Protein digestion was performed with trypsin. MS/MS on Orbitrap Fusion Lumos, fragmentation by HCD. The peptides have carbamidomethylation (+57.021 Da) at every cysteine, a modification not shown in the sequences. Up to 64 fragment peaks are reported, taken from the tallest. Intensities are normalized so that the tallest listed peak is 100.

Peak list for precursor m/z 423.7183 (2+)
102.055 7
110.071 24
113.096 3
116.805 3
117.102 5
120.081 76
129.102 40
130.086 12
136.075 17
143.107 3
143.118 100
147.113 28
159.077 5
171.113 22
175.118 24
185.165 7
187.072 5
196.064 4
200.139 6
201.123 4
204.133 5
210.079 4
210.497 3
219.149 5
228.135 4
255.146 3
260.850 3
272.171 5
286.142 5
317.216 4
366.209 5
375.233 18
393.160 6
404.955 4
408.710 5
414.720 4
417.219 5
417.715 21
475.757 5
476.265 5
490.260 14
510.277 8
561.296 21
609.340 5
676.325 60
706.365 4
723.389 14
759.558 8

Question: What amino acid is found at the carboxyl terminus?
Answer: Arginine (R).

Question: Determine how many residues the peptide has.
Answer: Its length is 8 residues.

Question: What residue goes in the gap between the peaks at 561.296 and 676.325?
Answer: The two peaks differ by 115.029; this matches aspartate (D), residue mass 115.027.

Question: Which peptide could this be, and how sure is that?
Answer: GLDADSLR (98%)

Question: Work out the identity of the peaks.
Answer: y1 +R (175.118), y3 +SL (375.233), y4 +D (490.260), y5 +A (561.296), y6 +D (676.325), b2 +GL (171.113), b3 +D (286.142), a2 (143.118), int(DA-28) (159.077), int(DA) (187.072), int(SL) (201.123)